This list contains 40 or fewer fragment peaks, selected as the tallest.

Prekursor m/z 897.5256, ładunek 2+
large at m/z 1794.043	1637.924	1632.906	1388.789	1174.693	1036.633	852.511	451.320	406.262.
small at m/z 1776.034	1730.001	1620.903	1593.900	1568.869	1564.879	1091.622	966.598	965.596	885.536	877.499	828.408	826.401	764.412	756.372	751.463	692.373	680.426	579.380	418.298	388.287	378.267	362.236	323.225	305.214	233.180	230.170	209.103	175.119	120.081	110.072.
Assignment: (+304.21)-TPSLTVFLLGQSAR
Match confidence: 60%
Competing matches: n/a
Measured neutral mass: 1793.037 Da
Ions assigned:
Imm-F: 120.081
y1: 175.119
whole tag: 305.214
a1: 378.267
b1: 406.262
b6-18: 885.536
y10: 1091.622
y13: 1388.789
precursor: 1794.043

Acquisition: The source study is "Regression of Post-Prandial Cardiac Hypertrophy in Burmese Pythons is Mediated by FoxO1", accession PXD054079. Sample species: Python bivittatus. Sample details: material: heart ventricle tissue; mixed: pooled feeding timepoints (TMT multiplex). Cleavage enzyme: trypsin. For these measurements the instrument was Q Exactive HF-X. Fragments with a clear isotope pattern were recalculated as singly charged ions.